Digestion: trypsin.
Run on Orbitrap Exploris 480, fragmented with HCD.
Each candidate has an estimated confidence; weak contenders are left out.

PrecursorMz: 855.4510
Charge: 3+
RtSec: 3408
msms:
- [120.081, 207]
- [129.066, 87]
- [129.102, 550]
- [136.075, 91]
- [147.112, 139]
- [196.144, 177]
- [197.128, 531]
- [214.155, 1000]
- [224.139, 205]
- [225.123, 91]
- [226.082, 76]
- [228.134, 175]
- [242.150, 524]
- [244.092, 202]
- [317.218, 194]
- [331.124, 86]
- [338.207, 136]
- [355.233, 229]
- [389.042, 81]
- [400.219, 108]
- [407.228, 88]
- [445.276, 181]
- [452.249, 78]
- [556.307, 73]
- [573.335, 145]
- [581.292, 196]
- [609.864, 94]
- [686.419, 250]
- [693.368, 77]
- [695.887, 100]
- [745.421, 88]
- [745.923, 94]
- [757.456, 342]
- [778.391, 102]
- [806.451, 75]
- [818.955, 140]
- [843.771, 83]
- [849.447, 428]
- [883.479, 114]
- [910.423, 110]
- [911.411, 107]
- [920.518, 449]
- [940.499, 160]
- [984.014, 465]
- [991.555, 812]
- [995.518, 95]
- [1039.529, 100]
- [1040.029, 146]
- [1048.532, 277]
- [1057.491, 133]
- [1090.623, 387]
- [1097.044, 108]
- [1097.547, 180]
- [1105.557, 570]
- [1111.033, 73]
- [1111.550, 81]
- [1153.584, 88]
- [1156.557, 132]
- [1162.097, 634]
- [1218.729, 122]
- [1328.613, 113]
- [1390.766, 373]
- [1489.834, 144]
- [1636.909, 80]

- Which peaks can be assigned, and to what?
  147.112: y1 | 317.218: y3 | 445.276: y4 | 573.335: y5 | 686.419: y6 | 757.456: y7 | 920.518: y8 | 991.555: y9 | 1090.623: y10 | 1218.729: y11 | 609.864: y11++ | 1390.766: y13 | 695.887: y13++ | 1489.834: y14 | 745.421: y14++ | 1636.909: y15 | 818.955: y15++ | 883.479: y16++ | 940.499: y17++ | 984.014: y18++ | 1048.532: y19++ | 1105.557: y20++ | 1162.097: y21++ | 242.150: b2 | 355.233: b3 | 129.102: y1-H2O | 556.307: y5-NH3 | 1039.529: y19-H2O++ | 1040.029: y19-NH3++ | 1097.044: y20-NH3++ | 1153.584: y21-NH3++ | 224.139: b2-H2O | 225.123: b2-NH3 | 338.207: b3-NH3 | 452.249: b4-NH3 | 581.292: b5-NH3 | 910.423: b8-H2O | 911.411: b8-NH3 | 1057.491: b9-H2O | 1156.557: b10-H2O | 1328.613: b12-H2O | 778.391: b14-H2O++ | 214.155: a2 | 849.447: precursor-H2O+++ | 226.082: internal NE-H2O | 228.134: internal LN | 244.092: internal NE | 331.124: internal NES | 400.219: internal VGDK | 120.081: imm. F | 136.075: imm. Y | 745.923: y14++ isotope | 1097.547: y20-NH3++ isotope

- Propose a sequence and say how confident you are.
  QLLNESNEFVGDKVAYALQQGLK (prob. 99%)

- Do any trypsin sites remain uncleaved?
  Cleavage was missed after K13, for a total of 1.

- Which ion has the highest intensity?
  The peak at m/z 214.155 is the ion a2, which here means the first 2 residues (QL), charge 1+, minus CO.